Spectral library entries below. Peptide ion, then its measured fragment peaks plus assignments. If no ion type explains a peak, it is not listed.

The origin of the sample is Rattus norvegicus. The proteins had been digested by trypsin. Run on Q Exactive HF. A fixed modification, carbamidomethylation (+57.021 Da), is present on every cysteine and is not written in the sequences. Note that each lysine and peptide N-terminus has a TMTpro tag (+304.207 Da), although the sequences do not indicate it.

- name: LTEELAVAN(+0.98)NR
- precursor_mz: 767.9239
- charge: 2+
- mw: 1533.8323
#m/z	relative abundance	annotation
112.087	15	imm. R-NH3
158.092	19	y1-NH3
175.119	101	y1
272.135	113	y2-NH3
289.162	999	y2
305.215	61	cleaved tag
386.178	30	y3-H2O
387.163	22	y3-NH3
390.304	44	a1
404.189	96	y3
418.299	113	b1
458.200	16	y4-NH3
475.226	28	y4
519.346	31	b2
574.295	12	y5
645.332	21	y6
648.389	51	b3
749.437	24	a4
777.432	159	b4
862.521	16	a5
887.459	36	y8
890.516	135	b5
933.558	11	a6
961.553	187	b6
1016.502	27	y9
1060.622	90	b7
1117.549	74	y10
1131.661	39	b8
1246.687	156	b9
1534.841	686	prec
$$$$
How sure: very strong